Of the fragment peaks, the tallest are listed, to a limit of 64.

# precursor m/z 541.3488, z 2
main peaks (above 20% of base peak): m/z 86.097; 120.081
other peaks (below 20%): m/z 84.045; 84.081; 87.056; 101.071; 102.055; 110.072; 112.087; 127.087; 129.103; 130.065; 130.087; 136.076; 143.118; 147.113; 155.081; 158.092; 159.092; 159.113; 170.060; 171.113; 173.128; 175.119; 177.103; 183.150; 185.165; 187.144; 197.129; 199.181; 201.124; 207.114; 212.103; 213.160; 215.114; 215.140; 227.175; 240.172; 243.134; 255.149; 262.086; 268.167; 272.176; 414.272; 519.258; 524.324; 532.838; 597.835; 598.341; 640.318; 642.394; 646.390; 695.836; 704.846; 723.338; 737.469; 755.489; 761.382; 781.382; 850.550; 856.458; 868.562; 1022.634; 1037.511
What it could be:
  [+57.0215]-RLLPSLIGR: 70%
  another sequence or form: 30%
Observed mass: 1080.683 Da
Annotated peaks: y_1 = 175.119 | y_6 = 642.394 | y_8 = 868.562 | b_6 = 737.469 | b_7 = 850.550 | y_1-NH3 = 158.092 | y_2-NH3 = 215.114 | precursor-NH3²⁺ = 532.838 | imm. L/I = 86.097 | imm. R-NH3 = 112.087

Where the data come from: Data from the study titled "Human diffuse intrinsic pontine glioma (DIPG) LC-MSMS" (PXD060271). organism=Homo sapiens. Recorded for this sample: material: cells; extract: anti-Flag immunoprecipitation. Proteins were proteolysed with trypsin. Spectra were acquired by HCD fragmentation; the instrument was Q Exactive HF.